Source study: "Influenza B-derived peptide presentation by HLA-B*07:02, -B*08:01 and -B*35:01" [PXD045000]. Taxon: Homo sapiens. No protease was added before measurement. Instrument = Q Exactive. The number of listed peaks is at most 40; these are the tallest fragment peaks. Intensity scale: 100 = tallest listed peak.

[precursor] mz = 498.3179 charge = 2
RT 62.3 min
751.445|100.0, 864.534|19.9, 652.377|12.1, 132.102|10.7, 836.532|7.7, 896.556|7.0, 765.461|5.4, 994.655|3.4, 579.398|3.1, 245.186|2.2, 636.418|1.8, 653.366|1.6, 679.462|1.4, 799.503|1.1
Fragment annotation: y1 +L (132.102); y2 +I (245.186); y7 (799.503); y8 +P (896.556); b5 (579.398); b6 +G (636.418); b7 +D (751.445); b8 +I (864.534); a8 (836.532); internal-PRLLGD (652.377)
Best match: VPRLLGDIL
Estimated probability: 98%
Theoretical neutral mass: 994.6175 Da
Error: +3.7 ppm
Explained intensity: 93%
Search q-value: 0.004
Protein: Mitochondrial carrier homolog 2 (MTCH2, Q9Y6C9)
Position in protein: 183-191
Protein's organism: Homo sapiens